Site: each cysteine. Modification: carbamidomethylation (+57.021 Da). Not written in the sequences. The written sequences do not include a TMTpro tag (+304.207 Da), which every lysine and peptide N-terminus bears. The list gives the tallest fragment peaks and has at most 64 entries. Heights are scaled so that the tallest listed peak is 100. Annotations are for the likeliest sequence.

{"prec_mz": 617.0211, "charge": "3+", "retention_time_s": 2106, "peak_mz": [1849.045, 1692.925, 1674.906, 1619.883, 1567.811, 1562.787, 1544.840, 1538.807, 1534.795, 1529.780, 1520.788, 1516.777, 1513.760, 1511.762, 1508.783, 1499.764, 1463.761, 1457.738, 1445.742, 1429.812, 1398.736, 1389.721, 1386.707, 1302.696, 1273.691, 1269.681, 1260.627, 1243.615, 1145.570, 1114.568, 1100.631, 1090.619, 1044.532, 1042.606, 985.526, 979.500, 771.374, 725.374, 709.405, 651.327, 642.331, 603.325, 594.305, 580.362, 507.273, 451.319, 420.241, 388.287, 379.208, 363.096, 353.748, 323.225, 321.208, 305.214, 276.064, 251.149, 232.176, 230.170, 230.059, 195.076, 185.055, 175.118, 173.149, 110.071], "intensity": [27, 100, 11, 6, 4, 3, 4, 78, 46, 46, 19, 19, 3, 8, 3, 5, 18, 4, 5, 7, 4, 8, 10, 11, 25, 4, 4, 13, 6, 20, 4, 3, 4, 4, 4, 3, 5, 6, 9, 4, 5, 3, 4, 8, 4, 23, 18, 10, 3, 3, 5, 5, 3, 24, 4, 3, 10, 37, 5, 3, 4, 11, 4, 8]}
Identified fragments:
whole tag: 305.214
b1: 420.241
y1: 451.319
b2: 507.273
y2: 580.362
b3: 594.305
b4: 651.327
y3: 709.405
b7: 1269.681
b8: 1398.736
y8: 1429.812
prec: 1849.045
Peptide matches:
1) DSSGGKEEK	0.90
Mods: only the fixed ones
Elemental formula: C60[13C]21H136N14[15N]6O27
Taxon: Mus musculus
Stretches of unproven order: G5-K6

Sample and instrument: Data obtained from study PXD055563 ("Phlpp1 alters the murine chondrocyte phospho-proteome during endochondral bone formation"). The analysed material came from Mus musculus. Sample details: material: chondrocytes; extract: total protein (unenriched); fraction: 12. Proteins were proteolysed with trypsin. These spectra were measured on Orbitrap Fusion Lumos.